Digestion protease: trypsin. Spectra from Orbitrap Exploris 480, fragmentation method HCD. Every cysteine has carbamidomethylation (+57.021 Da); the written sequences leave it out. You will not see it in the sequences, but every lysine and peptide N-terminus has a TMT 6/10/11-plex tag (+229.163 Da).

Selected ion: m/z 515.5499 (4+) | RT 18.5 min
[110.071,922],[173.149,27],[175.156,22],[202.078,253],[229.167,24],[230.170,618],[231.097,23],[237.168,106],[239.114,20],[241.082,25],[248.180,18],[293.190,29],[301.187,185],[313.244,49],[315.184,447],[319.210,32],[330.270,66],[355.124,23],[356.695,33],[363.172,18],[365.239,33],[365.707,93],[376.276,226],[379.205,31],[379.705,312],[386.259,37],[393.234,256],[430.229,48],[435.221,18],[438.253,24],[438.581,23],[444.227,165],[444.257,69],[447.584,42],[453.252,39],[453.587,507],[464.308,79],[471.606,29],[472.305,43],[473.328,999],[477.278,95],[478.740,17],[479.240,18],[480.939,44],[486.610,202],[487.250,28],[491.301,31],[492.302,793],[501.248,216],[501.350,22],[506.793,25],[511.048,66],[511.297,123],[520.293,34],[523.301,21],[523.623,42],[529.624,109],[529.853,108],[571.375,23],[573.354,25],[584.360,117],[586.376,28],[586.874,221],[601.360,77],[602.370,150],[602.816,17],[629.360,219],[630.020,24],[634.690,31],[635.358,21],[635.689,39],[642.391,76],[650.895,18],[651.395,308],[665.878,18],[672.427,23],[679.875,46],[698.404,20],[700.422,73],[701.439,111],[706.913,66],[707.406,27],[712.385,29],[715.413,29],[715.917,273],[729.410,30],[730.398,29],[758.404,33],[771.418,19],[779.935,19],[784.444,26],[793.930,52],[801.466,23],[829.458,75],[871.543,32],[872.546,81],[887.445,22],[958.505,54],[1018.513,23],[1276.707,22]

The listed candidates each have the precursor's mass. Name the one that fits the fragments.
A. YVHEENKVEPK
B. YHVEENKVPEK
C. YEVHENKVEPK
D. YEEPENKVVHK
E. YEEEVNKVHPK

Result: A, YVHEENKVEPK. How many b and y ions match? 26 for A, 19 for B, 20 for C, 2 for D and 6 for E.

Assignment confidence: 99%
What each peak is:
110.071	Imm-H
230.170	cleaved tag
237.168	y2²⁺
315.184	b3²⁺
365.239	a1
376.276	y1
379.705	b4²⁺
393.234	b1
435.221	b5-H2O²⁺
444.227	b5²⁺
453.587	b7³⁺
464.308	a2
472.305	int NK
473.328	y2
486.610	b8³⁺
492.302	b2
501.248	b6²⁺
511.048	precursor-H2O⁴⁺
511.297	precursor-NH3⁴⁺
523.301	y9³⁺
529.624	b9³⁺
529.853	y5²⁺
571.375	int NKV
584.360	y3-H2O
586.376	int KVE
586.874	y6²⁺
601.360	a3
602.370	y3
629.360	b3
642.391	y7-H2O²⁺
651.395	y7²⁺
679.875	b7²⁺
700.422	int ENKV
701.439	y4
706.913	y8-H2O²⁺
707.406	y8-NH3²⁺
715.917	y8²⁺
729.410	b8²⁺
730.398	int EENK
758.404	b4
784.444	y9²⁺
793.930	b9²⁺
887.445	b5